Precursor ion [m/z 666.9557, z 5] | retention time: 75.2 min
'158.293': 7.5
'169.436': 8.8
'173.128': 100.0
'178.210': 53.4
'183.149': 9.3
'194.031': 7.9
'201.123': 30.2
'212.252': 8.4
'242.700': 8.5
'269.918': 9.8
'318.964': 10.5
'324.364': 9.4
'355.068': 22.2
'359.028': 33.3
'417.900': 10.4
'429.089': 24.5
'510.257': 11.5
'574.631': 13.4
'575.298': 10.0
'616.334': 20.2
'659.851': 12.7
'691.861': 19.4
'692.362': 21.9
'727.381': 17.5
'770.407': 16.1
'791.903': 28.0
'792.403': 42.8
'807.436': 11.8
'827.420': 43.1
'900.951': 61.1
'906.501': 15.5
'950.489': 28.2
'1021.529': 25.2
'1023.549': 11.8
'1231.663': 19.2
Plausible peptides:
  SIVGETLHGIVDPLVFAEAAELIADHKLC[Carbamidomethyl]GR	0.90
Molecular formula: C148H240N40O45S
Precursor mass error: -0.6 ppm
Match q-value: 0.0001
Marked peaks: 770.407 (y6), 691.861 (y12^2), 727.381 (y13^2), 791.903 (y14^2), 827.420 (y15^2), 900.951 (y16^2), 950.489 (y17^2), 201.123 (b2), 659.851 (b13^2), 173.128 (a2), 692.362 (y12^2 M+1), 792.403 (y14^2 M+1)

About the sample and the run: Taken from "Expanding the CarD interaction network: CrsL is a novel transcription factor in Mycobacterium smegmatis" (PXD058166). Source species: Mycolicibacterium smegmatis. Peptides were generated by digestion with trypsin. Measured on Orbitrap Fusion Lumos (HCD).